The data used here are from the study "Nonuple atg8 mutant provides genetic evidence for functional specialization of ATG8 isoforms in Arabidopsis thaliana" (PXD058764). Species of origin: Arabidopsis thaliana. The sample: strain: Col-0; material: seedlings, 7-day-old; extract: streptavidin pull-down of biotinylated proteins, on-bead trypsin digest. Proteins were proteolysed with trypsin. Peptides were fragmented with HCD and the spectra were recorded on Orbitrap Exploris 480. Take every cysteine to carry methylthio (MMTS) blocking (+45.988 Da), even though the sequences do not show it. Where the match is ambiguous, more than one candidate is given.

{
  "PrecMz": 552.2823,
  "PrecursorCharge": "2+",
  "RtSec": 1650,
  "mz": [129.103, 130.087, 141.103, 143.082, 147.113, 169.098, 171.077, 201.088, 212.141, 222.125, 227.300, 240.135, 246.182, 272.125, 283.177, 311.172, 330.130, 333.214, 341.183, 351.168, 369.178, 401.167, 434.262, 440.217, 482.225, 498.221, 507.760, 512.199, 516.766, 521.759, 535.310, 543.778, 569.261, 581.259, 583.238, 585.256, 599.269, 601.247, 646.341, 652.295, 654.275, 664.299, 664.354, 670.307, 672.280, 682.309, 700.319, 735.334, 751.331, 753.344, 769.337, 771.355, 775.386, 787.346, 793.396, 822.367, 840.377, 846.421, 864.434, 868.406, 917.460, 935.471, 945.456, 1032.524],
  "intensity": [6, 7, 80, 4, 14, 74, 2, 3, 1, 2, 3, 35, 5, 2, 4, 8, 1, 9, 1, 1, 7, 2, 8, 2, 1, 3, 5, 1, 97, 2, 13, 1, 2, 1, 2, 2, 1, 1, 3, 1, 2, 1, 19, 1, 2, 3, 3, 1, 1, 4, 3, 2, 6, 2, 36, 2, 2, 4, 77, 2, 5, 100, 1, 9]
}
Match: APAAEETTSVK 99%
Mods: none; Monoisotopic mass: 1102.5506 Da; Mass error: -0.5 ppm; Precursor neutral mass: 1102.550 Da; Residues the ladder does not order: none
Labelled peaks:
| m/z | ion |
|---|---|
| 129.10 | y(1)-H2O |
| 130.09 | y(1)-NH3 |
| 141.10 | a(2) |
| 143.08 | int. AA |
| 147.11 | y(1) |
| 169.10 | b(2) |
| 201.09 | int. AE |
| 212.14 | a(3) |
| 222.13 | b(3)-H2O |
| 240.14 | b(3) |
| 246.18 | y(2) |
| 272.13 | int. AAE |
| 283.18 | a(4) |
| 311.17 | b(4) |
| 330.13 | int. AEE |
| 333.21 | y(3) |
| 369.18 | int. PAAE |
| 401.17 | int. AAEE |
| 434.26 | y(4) |
| 440.22 | b(5) |
| 498.22 | int. PAAEE |
| 507.76 | y(10)-H2O++ |
| 516.77 | y(10)++ |
| 535.31 | y(5) |
| 569.26 | b(6) |
| 599.27 | int. PAAEET |
| 646.34 | y(6)-H2O |
| 652.30 | b(7)-H2O |
| 664.35 | y(6) |
| 670.31 | b(7) |
| 753.34 | b(8)-H2O |
| 771.36 | b(8) |
| 775.39 | y(7)-H2O |
| 793.40 | y(7) |
| 840.38 | b(9)-H2O |
| 846.42 | y(8)-H2O |
| 864.43 | y(8) |
| 917.46 | y(9)-H2O |
| 935.47 | y(9) |
| 1032.52 | y(10) |